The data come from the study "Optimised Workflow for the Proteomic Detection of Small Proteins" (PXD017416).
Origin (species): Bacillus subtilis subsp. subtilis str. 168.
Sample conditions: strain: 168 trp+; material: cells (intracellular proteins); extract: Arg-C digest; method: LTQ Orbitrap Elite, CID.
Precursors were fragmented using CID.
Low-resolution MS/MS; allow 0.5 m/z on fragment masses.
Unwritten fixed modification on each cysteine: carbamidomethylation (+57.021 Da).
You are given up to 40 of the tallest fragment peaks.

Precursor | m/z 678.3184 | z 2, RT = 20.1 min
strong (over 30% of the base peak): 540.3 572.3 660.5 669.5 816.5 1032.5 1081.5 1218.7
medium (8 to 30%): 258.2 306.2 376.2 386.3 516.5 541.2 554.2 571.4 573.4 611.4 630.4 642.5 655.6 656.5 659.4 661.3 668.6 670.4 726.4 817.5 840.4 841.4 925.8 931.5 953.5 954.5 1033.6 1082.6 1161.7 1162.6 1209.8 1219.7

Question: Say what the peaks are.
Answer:
  669.5 prec-18^2+
  540.3 b5
  816.5 y6
  1218.7 y10
  572.3 y9-18^2+
  1032.5 y8
  1081.5 b9
  840.4 b7
  1161.7 y9
  1219.7 y10 iso1
  953.5 b8
  817.5 y6 iso1
  541.2 b5 iso1
  954.5 b8 iso1
  1082.6 b9 iso1
  1162.6 y9 iso1
  1033.6 y8 iso1
  258.2 y2-17
  386.3 y3-17
  306.2 b3-18
  630.4 y5
  841.4 b7 iso1
  931.5 y7
  516.5 y4
  726.4 b6

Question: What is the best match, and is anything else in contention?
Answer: HGETDWNLQQK (confident)

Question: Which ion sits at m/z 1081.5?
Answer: The peak at m/z 1081.5 is b9: the first 9 residues (HGETDWNLQ), charge 1+.

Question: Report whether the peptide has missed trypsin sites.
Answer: Zero.

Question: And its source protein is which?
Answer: Uncharacterized phosphatase PhoE (phoE, O07617), residues 9 to 19.

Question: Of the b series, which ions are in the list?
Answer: b5, b6, b7, b8 and b9.